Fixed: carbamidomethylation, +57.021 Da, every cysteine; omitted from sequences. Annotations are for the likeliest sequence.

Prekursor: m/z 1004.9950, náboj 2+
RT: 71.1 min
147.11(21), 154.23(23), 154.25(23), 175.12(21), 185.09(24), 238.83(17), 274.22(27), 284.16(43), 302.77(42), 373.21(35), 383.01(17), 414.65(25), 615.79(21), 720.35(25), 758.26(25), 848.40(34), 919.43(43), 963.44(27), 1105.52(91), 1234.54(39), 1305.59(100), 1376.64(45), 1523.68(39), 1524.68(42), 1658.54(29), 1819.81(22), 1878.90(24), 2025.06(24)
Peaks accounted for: [(147.11, "y1"), (848.40, "y7"), (919.43, "y8"), (1105.52, "y9"), (1234.54, "y10"), (1305.59, "y11"), (1376.64, "y12"), (1523.68, "y13"), (373.21, "b4"), (185.09, "b2-H2O"), (284.16, "b3-H2O"), (1524.68, "y13 iso1")]
Sequence: TTVALFAAEWAEQCGQVK - 0.99
Modified residues: only the fixed ones
Formula: C89H137N23O28S
Mass error: +1.5 ppm
Bonds covered: 9 of 17
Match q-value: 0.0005
Taxon: Drosophila melanogaster
Observed mass: 2007.975 Da

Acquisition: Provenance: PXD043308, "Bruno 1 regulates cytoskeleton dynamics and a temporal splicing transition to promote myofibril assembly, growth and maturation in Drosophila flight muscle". Organism(s): Drosophila melanogaster. Recorded for this sample: material: flight muscle. Digestion: trypsin. Precursors were fragmented using HCD; instrument: Q Exactive HF.